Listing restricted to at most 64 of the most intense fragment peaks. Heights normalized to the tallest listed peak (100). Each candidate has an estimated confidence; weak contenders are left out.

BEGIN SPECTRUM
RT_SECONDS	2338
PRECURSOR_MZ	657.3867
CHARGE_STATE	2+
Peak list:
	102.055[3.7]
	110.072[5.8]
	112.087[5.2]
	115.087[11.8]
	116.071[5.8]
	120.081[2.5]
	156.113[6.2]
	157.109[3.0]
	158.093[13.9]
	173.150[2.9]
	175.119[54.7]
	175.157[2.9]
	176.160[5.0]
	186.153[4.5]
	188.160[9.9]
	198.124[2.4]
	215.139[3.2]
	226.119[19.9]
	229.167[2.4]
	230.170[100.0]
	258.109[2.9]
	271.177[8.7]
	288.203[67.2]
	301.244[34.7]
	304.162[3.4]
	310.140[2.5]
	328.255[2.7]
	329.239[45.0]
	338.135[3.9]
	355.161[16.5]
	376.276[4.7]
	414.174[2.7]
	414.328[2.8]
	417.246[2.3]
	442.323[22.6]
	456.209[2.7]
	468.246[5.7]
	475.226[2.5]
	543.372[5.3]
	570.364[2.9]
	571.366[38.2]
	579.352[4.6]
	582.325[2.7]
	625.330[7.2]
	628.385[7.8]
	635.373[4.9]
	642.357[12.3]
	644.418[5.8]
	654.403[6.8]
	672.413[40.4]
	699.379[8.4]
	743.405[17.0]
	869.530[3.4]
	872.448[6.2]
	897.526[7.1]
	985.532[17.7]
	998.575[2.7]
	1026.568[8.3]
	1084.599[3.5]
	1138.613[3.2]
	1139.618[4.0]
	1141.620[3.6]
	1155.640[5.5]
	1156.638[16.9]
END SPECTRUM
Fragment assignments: 175.119 y1 +R | 288.203 y2 +I | 417.246 y3 +E | 642.357 y5 +PQ | 743.405 y6 +T | 872.448 y7 +E | 985.532 y8 +L | 329.239 b1 +(tmt)-V | 442.323 b2 +L | 571.366 b3 +E | 672.413 b4 +T | 897.526 b6 +PQ | 1026.568 b7 +E | 157.109 y1-H2O | 158.093 y1-NH3 | 271.177 y2-NH3 | 625.330 y5-NH3 | 654.403 b4-H2O | 301.244 a1 | 414.328 a2 | 543.372 a3 | 644.418 a4 | 869.530 a6 | 998.575 a7 | 198.124 int(PQ-CO) | 226.119 int(PQ) | 258.109 int(QE) | 355.161 int(PQE) | 456.209 int(ETPQ) | 468.246 int(PQEI) | 102.055 imm E | 112.087 imm R-NH3 | 230.170 whole tag
Interpretation: (tmt)-VLETPQEIR, 99%
Modifications: a TMT 6/10/11-plex tag on the N-terminus; Chemical formula: C55[13C]4H101N14[15N]O18; Cleavages seen: 7 of 8; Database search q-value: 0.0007; Taxon: Mus musculus; Measured neutral mass: 1312.759 Da

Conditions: This sample is of Mus musculus origin. The proteins had been digested by trypsin. Acquired on Q Exactive with HCD.